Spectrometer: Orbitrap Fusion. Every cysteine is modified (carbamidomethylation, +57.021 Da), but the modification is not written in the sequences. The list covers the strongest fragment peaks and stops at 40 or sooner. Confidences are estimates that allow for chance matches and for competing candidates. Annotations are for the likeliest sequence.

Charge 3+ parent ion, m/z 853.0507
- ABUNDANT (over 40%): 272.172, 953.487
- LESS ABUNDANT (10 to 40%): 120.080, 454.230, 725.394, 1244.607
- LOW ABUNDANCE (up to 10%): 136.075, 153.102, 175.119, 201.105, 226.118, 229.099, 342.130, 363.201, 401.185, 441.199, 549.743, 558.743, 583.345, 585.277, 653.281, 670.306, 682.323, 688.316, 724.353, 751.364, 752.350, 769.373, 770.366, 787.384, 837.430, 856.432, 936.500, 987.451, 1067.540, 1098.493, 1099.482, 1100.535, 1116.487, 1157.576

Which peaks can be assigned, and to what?
175.119 y1, 272.172 y2, 725.394 y6, 363.201 y6(2+), 856.432 y7, 953.487 y8, 1157.576 y10, 1244.607 y11, 688.316 b6, 787.384 b7, 342.130 b3-NH3, 441.199 b4-NH3, 670.306 b6-H2O, 769.373 b7-H2O, 987.451 b9-H3PO4, 1116.487 b10-H3PO4, 201.105 internal PM-CO, 226.118 internal PQ, 229.099 internal PM, 454.230 internal PQLD, 682.323 internal PMPQLD, 120.080 imm(F), 770.366 b7-H2O M+1

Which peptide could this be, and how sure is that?
QTEVETVMS[+79.9663]EVSGFPMPQLDPR (95%)

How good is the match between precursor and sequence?
The m/z should be 853.0499 in theory, so the error is +1.0 ppm.

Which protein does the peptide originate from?
Bystin (BYSL, Q13895), residues 159 to 180.

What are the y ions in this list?
y1, y2, y6, y7, y8, y10 and y11.

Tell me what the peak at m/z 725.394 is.
What appears at m/z 725.394 is y6, namely the last 6 residues (PQLDPR), charge 1+.